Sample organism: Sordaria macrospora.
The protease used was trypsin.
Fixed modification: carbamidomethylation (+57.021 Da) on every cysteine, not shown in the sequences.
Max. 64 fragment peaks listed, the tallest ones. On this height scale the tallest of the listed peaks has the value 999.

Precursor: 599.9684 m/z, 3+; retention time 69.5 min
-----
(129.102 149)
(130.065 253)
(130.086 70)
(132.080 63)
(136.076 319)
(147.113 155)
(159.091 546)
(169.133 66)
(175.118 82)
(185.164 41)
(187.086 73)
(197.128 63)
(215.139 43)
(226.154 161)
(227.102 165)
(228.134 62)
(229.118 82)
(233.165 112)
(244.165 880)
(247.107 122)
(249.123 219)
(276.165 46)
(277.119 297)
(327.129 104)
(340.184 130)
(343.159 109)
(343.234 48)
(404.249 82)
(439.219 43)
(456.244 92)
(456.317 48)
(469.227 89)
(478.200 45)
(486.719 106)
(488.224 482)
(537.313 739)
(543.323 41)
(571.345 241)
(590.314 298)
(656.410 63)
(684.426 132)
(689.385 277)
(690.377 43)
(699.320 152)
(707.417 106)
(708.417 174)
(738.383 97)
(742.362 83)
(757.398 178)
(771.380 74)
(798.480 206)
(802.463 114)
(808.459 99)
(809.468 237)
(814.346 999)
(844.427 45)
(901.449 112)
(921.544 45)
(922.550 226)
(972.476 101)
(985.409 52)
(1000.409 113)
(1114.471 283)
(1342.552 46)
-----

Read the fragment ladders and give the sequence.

Since the precursor at m/z 599.9684 has charge 3+, its neutral mass is 1796.883 Da.

y ladder (C-terminus first), start = water + proton (19.018):
y1 147.113: +128.095 = K
y2 244.165: +97.052 = P
y3 343.234: +99.069 = V
y4 456.317: +113.083 = L/I
y5 571.345: +115.028 = D
y6 684.426: +113.081 = L/I
y7 798.480: +114.054 = N
Step from the last y ion to MH+: 999.41 = an unassigned stretch

Here is the b series, read from the N-terminus and starting from a proton (1.007):
b? 488.224: +487.217 = an unassigned stretch
b? 699.320: +211.096 = possibly N + P (order not shown)
b? 814.346: +115.026 = D
b? 1114.471: +300.125 = possibly H + Y, or N + W (order not shown)

Between the cleavages of b 814.346 and y 798.480, by the precursor mass: 186.07 = W

The steps fix [487.217][211.096]DWNLDLVPK, where a mass stands for residues that they leave open. Leu and Ile weigh the same, so both are written L.

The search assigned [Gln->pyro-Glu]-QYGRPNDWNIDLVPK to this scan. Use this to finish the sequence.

- [Gln->pyro-Glu]-QYGR: calculated 487.218, observed 487.217
- PN: calculated 211.096, observed 211.096
The peptide's calculated mass is 1796.885 Da.

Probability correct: 0.99
Marked peaks: y1 at 147.113 | y2 at 244.165 | y3 at 343.234 | y4 at 456.317 | y5 at 571.345 | y6 at 684.426 | y7 at 798.480 | b4 at 488.224 | b6 at 699.320 | b7 at 814.346 | b9 at 1114.471 | y1-H2O at 129.102 | y1-NH3 at 130.086 | y2-H2O at 226.154 | a2 at 247.107 | internal VP-CO at 169.133 | internal VP at 197.128 | internal NI at 228.134 | internal ID at 229.118 | internal PND at 327.129 | internal NID at 343.159 | internal NIDL at 456.244 | imm Y at 136.076 | imm W at 159.091